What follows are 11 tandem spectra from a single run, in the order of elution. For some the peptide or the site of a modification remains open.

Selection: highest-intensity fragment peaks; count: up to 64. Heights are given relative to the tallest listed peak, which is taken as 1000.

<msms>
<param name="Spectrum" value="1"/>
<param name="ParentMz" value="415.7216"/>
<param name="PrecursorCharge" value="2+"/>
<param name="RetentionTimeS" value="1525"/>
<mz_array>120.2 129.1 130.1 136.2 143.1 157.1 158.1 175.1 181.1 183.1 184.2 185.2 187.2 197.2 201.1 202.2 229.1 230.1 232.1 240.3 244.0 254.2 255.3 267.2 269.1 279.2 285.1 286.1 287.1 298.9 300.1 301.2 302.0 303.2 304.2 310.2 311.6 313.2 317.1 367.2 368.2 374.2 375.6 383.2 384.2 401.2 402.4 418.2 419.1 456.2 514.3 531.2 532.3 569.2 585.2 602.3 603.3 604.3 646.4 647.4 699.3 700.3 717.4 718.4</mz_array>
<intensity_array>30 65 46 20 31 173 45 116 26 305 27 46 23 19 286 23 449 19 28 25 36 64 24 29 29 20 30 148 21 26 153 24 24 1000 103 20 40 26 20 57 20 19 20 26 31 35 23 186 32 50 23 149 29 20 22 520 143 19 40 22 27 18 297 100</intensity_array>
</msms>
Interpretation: LDALDQR, probability 0.95
Elemental formula: C34H59N11O13
Fragment matches:
| m/z | ion |
|---|---|
| 175.1 | y1 |
| 303.2 | y2 |
| 418.2 | y3 |
| 531.2 | y4 |
| 602.3 | y5 |
| 717.4 | y6 |
| 229.1 | b2 |
| 300.1 | b3 |
| 157.1 | y1-18 |
| 285.1 | y2-18 |
| 286.1 | y2-17 |
| 401.2 | y3-17 |
| 514.3 | y4-17 |
| 699.3 | y6-18 |
| 201.1 | a2 |
| 419.1 | y3 13C |
| 532.3 | y4 13C |
| 603.3 | y5 13C |
| 718.4 | y6 13C |

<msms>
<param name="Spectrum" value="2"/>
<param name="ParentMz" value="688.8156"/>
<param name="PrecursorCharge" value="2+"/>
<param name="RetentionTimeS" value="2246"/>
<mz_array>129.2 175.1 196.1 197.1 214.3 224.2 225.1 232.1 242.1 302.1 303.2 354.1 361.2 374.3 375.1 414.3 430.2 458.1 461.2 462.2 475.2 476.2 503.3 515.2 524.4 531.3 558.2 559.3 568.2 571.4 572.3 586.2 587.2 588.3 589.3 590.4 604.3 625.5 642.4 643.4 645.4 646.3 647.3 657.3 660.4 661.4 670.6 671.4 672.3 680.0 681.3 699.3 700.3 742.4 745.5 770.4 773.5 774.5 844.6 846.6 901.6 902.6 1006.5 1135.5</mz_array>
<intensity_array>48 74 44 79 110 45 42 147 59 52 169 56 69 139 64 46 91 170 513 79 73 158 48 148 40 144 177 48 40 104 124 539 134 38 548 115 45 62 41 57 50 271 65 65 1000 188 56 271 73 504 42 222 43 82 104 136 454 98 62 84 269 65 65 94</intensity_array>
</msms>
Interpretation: none found

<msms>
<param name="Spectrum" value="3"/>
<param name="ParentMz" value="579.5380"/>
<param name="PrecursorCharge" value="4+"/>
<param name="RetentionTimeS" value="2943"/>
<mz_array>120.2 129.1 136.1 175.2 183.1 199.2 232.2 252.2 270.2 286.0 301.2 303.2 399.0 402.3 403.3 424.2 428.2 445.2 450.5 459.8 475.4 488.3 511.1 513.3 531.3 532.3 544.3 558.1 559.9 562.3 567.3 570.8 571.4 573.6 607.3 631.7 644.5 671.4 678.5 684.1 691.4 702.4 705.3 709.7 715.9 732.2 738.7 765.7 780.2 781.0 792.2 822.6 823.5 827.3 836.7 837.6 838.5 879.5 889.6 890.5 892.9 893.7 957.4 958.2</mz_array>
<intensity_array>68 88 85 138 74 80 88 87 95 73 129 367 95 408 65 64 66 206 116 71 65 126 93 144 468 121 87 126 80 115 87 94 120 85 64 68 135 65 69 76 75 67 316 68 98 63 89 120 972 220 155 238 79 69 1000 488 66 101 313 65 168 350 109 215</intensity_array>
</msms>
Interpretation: AMERETEEERPAELLEVAGR, probability 0.99
Elemental formula: C95H159N29O36S
Source protein: Cold-shock protein (BK022_25445, A0A1S1NZY6)
Residues: 21-40
Fragment matches:
| m/z | ion |
|---|---|
| 175.2 | y1 |
| 232.2 | y2 |
| 303.2 | y3 |
| 402.3 | y4 |
| 531.3 | y5 |
| 644.5 | y6 |
| 567.3 | y15(3+) |
| 705.3 | y18(3+) |
| 488.3 | b4 |
| 424.2 | b7(2+) |
| 780.2 | b13(2+) |
| 836.7 | b14(2+) |
| 558.1 | b14(3+) |
| 892.9 | b15(2+) |
| 513.3 | y5-18 |
| 957.4 | b16(2+) or y9 |
| 403.3 | y4 13C |
| 532.3 | y5 13C |

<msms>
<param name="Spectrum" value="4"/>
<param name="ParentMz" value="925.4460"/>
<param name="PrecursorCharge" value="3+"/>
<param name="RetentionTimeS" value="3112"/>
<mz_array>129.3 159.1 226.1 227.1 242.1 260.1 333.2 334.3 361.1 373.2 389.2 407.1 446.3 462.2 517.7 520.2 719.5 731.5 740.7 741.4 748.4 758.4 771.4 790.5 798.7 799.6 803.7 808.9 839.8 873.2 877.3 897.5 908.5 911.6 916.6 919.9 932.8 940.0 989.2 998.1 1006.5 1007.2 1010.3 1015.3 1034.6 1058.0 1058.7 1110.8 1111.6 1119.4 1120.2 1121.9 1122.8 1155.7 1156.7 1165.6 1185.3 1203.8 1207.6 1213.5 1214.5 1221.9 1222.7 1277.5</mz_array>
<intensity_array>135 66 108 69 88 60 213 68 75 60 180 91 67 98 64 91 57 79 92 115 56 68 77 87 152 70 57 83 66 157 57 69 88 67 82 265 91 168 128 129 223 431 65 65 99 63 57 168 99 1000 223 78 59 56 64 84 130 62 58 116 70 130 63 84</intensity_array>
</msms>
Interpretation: SATFMPKPVYGDNGSGMHVHQSIWK, probability 0.99
Elemental formula: C124H184N34O35S2
Source protein: Glutamine synthetase (glnA, A0A1S1P5A7)
Residues: 253-277
Fragment matches:
| m/z | ion |
|---|---|
| 333.2 | y2 |
| 446.3 | y3 |
| 897.5 | y7 |
| 1034.6 | y8 |
| 1165.6 | y9 |
| 908.5 | y16(2+) |
| 1006.5 | y18(2+) |
| 1119.4 | y20(2+) |
| 260.1 | b3 |
| 407.1 | b4 |
| 989.2 | b19(2+) |
| 1221.9 | b23(2+) |
| 129.3 | y1-18 |
| 242.1 | b3-18 |
| 389.2 | b4-18 |
| 520.2 | b5-18 |
| 740.7 | y13(2+) or y20-18(3+) |
| 798.7 | y14(2+) or y6 |
| 919.9 | p-18(3+) |

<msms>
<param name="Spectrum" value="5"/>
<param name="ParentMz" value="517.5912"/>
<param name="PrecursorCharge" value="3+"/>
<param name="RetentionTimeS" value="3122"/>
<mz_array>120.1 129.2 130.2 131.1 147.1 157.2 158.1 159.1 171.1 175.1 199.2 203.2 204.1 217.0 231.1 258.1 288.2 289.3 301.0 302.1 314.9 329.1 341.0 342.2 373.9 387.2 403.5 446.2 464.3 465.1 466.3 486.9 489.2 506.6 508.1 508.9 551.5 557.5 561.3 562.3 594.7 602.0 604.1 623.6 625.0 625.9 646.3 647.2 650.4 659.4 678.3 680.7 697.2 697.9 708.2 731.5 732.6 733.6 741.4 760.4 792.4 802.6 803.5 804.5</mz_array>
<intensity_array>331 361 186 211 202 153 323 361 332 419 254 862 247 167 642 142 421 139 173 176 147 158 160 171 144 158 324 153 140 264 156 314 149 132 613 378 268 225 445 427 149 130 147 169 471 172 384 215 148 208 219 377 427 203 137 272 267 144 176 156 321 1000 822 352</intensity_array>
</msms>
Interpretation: no confident match

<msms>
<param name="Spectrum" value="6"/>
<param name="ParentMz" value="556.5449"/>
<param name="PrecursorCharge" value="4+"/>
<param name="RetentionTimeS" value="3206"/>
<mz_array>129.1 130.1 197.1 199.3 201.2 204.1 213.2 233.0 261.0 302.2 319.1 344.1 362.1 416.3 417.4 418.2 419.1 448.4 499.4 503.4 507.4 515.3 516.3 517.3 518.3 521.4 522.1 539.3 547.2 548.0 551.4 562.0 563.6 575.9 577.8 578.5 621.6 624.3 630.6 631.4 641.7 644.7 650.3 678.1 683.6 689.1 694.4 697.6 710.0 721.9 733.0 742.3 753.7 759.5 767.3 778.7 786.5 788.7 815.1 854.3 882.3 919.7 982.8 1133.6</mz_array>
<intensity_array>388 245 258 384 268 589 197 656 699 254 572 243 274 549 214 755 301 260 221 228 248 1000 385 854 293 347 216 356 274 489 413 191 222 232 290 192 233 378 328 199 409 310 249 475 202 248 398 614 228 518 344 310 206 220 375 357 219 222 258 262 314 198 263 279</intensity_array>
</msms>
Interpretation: M[+15.9949]LTYEKKPDSAIAEIVVDGK, probability 0.99
Elemental formula: C98H163N23O33S
Fragment matches:
| m/z | ion |
|---|---|
| 204.1 | y2 |
| 319.1 | y3 |
| 418.2 | y4 |
| 517.3 | y5 |
| 759.5 | y7 |
| 551.4 | y11(2+) |
| 721.9 | y14(2+) |
| 621.6 | y17(3+) |
| 261.0 | b2 |
| 362.1 | b3 |
| 562.0 | b9(2+) |
| 697.6 | b12(2+) |
| 733.0 | b13(2+) |
| 854.3 | b15(2+) |
| 129.1 | y1-18 |
| 344.1 | b3-18 |
| 233.0 | a2 |
| 419.1 | y4 13C |
| 518.3 | y5 13C |

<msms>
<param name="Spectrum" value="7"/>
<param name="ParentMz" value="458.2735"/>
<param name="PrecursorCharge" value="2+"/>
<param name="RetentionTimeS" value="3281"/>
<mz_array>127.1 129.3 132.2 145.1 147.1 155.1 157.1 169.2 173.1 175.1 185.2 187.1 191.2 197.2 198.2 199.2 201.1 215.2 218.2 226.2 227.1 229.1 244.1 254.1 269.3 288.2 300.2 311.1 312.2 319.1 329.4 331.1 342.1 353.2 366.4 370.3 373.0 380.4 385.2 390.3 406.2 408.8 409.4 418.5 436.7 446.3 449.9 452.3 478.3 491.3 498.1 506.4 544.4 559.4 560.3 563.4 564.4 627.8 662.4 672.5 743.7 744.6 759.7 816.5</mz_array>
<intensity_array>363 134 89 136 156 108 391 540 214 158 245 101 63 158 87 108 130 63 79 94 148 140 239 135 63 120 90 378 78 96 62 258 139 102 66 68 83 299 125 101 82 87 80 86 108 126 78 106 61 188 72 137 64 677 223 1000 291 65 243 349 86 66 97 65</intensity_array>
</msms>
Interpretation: VGPVGFLAR, probability 0.85
Elemental formula: C43H70N12O10
Source protein: ADP-dependent (S)-NAD(P)H-hydrate dehydratase (nnrD, B7KUZ6)
Residues: 271-279
Fragment matches:
| m/z | ion |
|---|---|
| 175.1 | y1 |
| 506.4 | y4 |
| 563.4 | y5 |
| 662.4 | y6 |
| 380.4 | y7(2+) |
| 816.5 | y8 |
| 408.8 | y8(2+) |
| 157.1 | b2 |
| 254.1 | b3 |
| 353.2 | b4 |
| 229.1 | y2-17 |
| 226.2 | a3 |
| 564.4 | y5 13C |

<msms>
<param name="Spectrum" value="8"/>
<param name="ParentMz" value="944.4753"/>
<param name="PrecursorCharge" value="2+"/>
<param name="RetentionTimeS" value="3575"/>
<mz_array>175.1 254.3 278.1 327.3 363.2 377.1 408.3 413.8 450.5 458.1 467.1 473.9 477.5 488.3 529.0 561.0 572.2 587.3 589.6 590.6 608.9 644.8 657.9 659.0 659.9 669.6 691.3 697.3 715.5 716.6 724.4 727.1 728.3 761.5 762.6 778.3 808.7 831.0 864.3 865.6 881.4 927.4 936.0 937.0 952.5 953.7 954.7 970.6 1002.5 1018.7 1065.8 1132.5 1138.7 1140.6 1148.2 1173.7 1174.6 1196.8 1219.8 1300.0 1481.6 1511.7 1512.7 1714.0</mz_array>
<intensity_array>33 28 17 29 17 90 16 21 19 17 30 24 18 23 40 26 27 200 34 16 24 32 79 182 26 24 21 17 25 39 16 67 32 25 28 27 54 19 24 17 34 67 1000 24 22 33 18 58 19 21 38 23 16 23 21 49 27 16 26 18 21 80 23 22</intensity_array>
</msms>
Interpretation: QVVC[+57.0215]IDSVPERLDMAR, probability 0.90
Elemental formula: C78H134N24O26S2
Fragment matches:
| m/z | ion |
|---|---|
| 175.1 | y1 |
| 377.1 | y3 |
| 761.5 | y6 |
| 1173.7 | y10 |
| 644.8 | y11(2+) |
| 327.3 | b3 |
| 1511.7 | b13 |
| 697.3 | b6-18 |
| 572.2 | a5 |
| 587.3 | y10(2+) or y5-18 |
| 1174.6 | y10 13C |
| 1512.7 | b13 13C |

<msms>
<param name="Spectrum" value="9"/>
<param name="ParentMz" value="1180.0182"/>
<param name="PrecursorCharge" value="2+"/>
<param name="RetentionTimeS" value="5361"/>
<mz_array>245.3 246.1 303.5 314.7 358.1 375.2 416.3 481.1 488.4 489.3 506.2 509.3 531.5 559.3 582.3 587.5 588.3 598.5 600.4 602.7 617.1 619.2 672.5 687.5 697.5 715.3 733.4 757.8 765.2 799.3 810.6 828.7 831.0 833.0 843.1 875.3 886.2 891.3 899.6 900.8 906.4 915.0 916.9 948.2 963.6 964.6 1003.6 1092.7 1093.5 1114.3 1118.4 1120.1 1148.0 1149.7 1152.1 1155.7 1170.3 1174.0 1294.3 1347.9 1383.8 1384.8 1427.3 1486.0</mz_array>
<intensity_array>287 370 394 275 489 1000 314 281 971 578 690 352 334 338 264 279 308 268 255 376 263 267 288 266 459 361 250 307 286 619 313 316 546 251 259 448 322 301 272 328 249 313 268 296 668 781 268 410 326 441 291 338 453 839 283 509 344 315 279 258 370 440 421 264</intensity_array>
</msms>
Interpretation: MNEMIEDIFSGEPNLSM[+15.9949]TER, probability 0.90
Elemental formula: C97H155N25O37S3
Fragment matches:
| m/z | ion |
|---|---|
| 963.6 | y8 |
| 1092.7 | y9 |
| 1149.7 | y10 |
| 1383.8 | y12 |
| 246.1 | b2 |
| 375.2 | b3 |
| 506.2 | b4 |
| 619.2 | b5 or y11(2+) |

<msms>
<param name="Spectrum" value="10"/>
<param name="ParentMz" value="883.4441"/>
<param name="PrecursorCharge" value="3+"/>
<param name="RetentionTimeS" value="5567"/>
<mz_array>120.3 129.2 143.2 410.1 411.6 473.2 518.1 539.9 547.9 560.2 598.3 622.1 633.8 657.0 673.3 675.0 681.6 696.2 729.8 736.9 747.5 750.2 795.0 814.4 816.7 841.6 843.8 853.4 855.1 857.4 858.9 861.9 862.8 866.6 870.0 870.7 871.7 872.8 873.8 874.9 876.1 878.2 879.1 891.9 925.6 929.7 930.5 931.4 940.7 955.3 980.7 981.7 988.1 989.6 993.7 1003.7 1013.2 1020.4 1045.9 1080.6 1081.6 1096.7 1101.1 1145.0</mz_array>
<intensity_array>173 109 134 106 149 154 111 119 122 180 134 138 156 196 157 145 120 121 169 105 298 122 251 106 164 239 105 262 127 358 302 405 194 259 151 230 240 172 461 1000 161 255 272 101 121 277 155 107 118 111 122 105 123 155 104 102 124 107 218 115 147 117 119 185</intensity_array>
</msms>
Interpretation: not identified

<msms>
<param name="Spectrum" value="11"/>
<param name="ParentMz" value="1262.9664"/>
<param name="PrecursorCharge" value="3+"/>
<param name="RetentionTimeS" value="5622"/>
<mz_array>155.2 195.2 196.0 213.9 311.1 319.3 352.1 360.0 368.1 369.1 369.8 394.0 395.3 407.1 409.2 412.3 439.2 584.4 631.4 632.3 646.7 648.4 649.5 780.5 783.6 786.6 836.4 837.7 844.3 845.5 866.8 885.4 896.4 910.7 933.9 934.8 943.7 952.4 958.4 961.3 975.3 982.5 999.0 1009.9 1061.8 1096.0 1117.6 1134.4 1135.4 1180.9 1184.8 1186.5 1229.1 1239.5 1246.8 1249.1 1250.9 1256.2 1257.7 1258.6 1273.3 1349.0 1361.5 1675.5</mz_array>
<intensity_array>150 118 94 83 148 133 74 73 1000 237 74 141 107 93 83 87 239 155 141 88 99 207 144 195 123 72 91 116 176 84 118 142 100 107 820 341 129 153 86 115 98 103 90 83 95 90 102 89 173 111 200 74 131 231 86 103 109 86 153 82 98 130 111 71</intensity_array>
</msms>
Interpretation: EAAGDTVIRELLGTPDAAPLLEEGLDALGIPM[+15.9949]EPPEA, probability 0.35
Fragment matches:
| m/z | ion |
|---|---|
| 786.6 | y7 |
| 311.1 | b4-18 |
| 896.4 | b9-17 |
| 885.4 | a9 |

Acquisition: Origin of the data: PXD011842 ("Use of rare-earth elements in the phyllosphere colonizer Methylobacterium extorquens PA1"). Sample species: Methylorubrum extorquens PA1. Experimental condition: strain: PA1; material: bacterial cells; setting: in planta (Arabidopsis thaliana phyllosphere). Digestion was done with trypsin. Fragmentation by HCD; spectra measured on Orbitrap Fusion. Low-resolution MS/MS; allow 0.5 m/z on fragment masses.